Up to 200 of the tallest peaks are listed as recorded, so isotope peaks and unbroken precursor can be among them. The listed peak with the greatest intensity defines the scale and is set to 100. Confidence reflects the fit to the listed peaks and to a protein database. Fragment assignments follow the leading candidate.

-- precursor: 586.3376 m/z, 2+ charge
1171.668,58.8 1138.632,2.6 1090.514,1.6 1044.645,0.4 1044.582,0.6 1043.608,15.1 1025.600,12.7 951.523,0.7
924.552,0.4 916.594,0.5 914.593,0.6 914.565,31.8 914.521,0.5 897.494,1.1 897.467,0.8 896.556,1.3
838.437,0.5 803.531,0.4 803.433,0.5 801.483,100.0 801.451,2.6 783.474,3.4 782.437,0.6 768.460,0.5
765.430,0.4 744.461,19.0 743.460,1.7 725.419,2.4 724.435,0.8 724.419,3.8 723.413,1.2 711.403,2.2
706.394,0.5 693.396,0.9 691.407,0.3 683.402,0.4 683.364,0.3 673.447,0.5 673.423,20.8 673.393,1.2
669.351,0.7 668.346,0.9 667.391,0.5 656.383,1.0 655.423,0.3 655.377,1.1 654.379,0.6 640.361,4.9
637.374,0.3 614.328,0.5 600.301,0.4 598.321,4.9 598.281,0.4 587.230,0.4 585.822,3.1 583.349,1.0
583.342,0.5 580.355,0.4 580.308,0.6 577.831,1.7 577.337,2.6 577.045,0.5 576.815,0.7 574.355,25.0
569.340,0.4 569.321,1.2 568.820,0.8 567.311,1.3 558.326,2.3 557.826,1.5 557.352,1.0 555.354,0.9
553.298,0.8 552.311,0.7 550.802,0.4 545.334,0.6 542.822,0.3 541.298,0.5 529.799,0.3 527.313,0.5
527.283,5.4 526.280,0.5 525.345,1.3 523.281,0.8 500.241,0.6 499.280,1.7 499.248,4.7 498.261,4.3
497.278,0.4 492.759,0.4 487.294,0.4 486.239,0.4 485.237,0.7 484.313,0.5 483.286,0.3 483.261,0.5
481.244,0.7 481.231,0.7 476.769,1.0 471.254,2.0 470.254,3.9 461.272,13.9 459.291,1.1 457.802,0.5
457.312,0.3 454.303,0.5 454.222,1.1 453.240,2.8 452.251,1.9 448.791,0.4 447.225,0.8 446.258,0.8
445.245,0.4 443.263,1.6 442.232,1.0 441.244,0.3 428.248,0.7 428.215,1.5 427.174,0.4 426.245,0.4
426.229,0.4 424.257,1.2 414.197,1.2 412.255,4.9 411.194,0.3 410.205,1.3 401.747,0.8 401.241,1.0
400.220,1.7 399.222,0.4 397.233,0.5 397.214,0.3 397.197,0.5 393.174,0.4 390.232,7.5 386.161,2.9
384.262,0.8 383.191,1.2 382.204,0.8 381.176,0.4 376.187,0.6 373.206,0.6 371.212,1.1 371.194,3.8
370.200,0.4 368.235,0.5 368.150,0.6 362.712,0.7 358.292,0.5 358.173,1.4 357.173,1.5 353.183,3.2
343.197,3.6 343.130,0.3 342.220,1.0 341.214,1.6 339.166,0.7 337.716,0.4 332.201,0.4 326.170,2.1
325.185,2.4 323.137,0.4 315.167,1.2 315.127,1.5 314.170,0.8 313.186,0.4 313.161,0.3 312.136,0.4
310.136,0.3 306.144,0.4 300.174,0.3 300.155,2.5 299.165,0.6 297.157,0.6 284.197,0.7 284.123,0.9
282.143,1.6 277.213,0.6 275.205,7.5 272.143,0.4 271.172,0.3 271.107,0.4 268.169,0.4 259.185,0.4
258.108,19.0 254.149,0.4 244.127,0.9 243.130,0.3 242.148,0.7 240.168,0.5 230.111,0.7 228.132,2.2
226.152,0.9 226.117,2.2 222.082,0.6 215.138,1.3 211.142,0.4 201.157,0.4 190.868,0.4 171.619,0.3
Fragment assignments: 275.205 is y2, 390.232 is y3, 461.272 is y4, 574.355 is y5, 673.423 is y6, 744.461 is y7, 801.483 is y8, 401.241 is y8^2, 914.565 is y9, 1043.608 is y10, 557.826 is y11^2, 258.108 is b3, 371.194 is b4, 428.215 is b5, 499.248 is b6, 598.321 is b7, 711.403 is b8, 782.437 is b9, 897.467 is b10, 373.206 is y3-NH3, 443.263 is y4-H2O, 783.474 is y8-H2O, 896.556 is y9-H2O, 1025.600 is y10-H2O, 353.183 is b4-H2O, 410.205 is b5-H2O, 481.244 is b6-H2O, 580.308 is b7-H2O, 693.396 is b8-H2O, 230.111 is a3, 343.197 is a4, 400.220 is a5, 471.254 is a6, 577.337 is parent-H2O^2, 1171.668 is parent, 228.132 is internal GAV, 242.148 is internal IGA, 244.127 is internal DK, 282.143 is internal EIG-H2O, 284.197 is internal AVL, 300.155 is internal EIG, 314.170 is internal AEI, 315.167 is internal ADK, 399.222 is internal VLAD, 428.248 is internal LADK
Proposed peptide: GAEIGAVLADKK
Confidence: confident
Next best: none
Formula: C51H90N14O17 | Theoretical neutral mass: 1170.6608 Da | Error: -0.2 ppm | Bonds covered: 10 of 11 | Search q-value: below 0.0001 | Organism: Caulobacter vibrioides | Order not fixed by the main ion series: none
Further peaks fit a co-eluting peptide: AFLDPKPPER, 2+, precursor 585.32. Ions: 447.225 is b4, 723.413 is y6, 838.437 is y7, 951.523 is y8

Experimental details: Sample source (organism): Caulobacter vibrioides NA1000. Conditions of this sample: strain: NA1000; material: whole cells. Digestion was done with trypsin. Measured on timsTOF Pro.